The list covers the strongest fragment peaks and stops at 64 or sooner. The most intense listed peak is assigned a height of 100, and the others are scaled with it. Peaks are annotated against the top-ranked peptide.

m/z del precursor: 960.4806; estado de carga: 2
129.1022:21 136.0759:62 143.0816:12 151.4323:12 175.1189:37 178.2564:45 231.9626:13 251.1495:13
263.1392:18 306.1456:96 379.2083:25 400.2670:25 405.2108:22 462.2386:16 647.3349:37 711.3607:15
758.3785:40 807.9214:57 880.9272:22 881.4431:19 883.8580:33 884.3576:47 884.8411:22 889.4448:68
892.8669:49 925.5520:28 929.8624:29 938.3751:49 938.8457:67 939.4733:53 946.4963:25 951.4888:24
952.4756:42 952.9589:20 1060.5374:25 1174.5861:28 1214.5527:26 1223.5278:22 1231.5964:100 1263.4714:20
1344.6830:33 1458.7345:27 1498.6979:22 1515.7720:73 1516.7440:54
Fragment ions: [(175.12, "y1 +R"), (647.33, "y5"), (946.50, "y8 +GNK"), (1060.54, "y9 +N"), (1174.59, "y10 +N"), (1231.60, "y11 +G"), (1344.68, "y12 +L"), (1458.73, "y13 +N"), (1515.77, "y14 +G"), (758.38, "y14^2"), (807.92, "y15^2 +V"), (889.44, "y16^2 +Y"), (143.08, "b1 +(carb)-V"), (306.15, "b2 +Y"), (405.21, "b3 +V"), (462.24, "b4 +G"), (880.93, "y16-NH3^2"), (951.49, "precursor-H2O^2"), (263.14, "YV internal"), (136.08, "immonium Y")]
Call: (carb)-VYVGNLGNNGNKTELER
P(correct): 0.85
Elemental formula: C80H130N26O29
Theoretical neutral mass: 1918.9497 Da
Mass error: -1.6 ppm
Explained intensity: 52%
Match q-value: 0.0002
Protein's organism: Mus musculus
Order taken from the database: G10-K12, T13-E16

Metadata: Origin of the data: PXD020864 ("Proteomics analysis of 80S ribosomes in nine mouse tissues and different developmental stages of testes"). The sample was obtained from Mus musculus. Experimental condition: material: kidney; time: adult; extract: 80S ribosome (monosome) proteins. Proteolysis was carried out with trypsin. Peptides were fragmented with HCD and the spectra were recorded on Orbitrap Fusion Lumos.